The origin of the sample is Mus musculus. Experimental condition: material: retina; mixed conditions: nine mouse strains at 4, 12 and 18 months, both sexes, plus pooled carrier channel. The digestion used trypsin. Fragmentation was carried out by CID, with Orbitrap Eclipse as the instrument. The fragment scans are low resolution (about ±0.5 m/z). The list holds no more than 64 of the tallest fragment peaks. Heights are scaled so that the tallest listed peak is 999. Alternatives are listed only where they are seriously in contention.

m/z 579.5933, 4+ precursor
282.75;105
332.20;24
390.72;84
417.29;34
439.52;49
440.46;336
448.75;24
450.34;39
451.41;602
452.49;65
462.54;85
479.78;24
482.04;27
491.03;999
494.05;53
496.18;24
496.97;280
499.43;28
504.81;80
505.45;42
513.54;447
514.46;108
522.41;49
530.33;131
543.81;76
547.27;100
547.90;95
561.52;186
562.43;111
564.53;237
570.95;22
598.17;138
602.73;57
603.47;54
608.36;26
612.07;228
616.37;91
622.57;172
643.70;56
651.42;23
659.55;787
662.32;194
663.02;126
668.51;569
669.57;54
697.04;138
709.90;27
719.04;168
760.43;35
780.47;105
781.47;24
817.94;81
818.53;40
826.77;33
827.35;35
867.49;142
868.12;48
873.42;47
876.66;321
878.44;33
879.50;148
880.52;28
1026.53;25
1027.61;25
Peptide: (+304.21)-FADAAVLETLGPYVLK(+304.21)
How sure: high
Not ruled out: none
Chemical formula: C97[13C]14H177N19[15N]4O29 | Intensity explained: 69% | Backbone bonds with an ion: 9 of 15 | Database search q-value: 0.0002 | Taxon: Mus musculus | Residues the ladder does not order: F1-A5, P12-V14
Interpreted peaks:
282.75  y2++
440.46  b6++
451.41  y1
462.54  y5++
491.03  y6++
496.97  b7++
547.27  y2-NH3 or y7++
561.52  b8++
564.53  y2
598.17  y8++
612.07  b9++
659.55  b10-H2O++
662.32  y9++
668.51  b10++
697.04  b11++
719.04  y10++
780.47  b5
781.47  b5 M+1
817.94  b13-H2O++
867.49  b14-H2O++
876.66  b14++
879.50  b6
880.52  b6 M+1